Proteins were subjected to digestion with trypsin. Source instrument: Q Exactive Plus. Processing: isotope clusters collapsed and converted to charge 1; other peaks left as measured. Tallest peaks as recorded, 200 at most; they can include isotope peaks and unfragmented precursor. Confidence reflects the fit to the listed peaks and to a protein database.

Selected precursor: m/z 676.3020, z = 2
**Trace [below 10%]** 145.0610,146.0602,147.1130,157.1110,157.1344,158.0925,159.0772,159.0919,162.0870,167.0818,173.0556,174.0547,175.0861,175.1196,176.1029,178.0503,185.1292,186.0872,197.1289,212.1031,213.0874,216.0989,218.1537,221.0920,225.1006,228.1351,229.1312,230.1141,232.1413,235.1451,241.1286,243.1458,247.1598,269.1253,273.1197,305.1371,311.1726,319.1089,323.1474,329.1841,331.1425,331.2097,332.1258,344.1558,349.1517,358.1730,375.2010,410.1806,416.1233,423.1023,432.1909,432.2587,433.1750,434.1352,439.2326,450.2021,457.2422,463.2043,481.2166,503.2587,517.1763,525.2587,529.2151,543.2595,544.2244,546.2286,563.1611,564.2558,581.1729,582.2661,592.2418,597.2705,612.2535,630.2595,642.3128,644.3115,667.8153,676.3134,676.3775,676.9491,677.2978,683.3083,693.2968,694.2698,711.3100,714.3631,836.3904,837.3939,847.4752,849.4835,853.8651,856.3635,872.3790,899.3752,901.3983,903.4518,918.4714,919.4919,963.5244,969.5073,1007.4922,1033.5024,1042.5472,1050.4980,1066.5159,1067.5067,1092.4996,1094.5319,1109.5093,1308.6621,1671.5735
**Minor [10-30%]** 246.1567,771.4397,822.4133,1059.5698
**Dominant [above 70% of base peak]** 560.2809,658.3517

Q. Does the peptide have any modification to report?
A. Yes. Mods: carbamidomethylation on C3 and oxidation on M5.

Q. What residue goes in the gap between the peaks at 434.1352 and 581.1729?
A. The difference is 147.0377, which corresponds to methionine (M) with oxidation, residue mass 147.0354.

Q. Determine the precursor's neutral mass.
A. A neutral mass of 1350.589 Da follows from (m/z − 1.00728) × 2.

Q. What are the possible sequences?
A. TGC(+57.02)DM(+15.99)LPETVGR
Probability: 0.99

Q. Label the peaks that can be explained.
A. 158.0925 is y1-NH3, 159.0772 is b2, 175.1196 is y1, 232.1413 is y2, 319.1089 is b3, 331.2097 is y3, 416.1233 is b4-H2O, 423.1023 is C(+57.02)DM(+15.99) internal, 432.2587 is y4, 434.1352 is b4, 517.1763 is b5-CH4SO, 563.1611 is b5-H2O, 581.1729 is b5, 597.2705 is y10(2+), 630.2595 is b6-CH4SO, 658.3517 is y6, 771.4397 is y7, 918.4714 is y8, 969.5073 is y9-CH4SO, 1033.5024 is y9

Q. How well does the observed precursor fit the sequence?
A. By calculation the m/z is 676.3027, which means an error of -1.0 ppm.

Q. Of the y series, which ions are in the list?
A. y1, y2, y3, y4, y6, y7, y8, y9 and y10.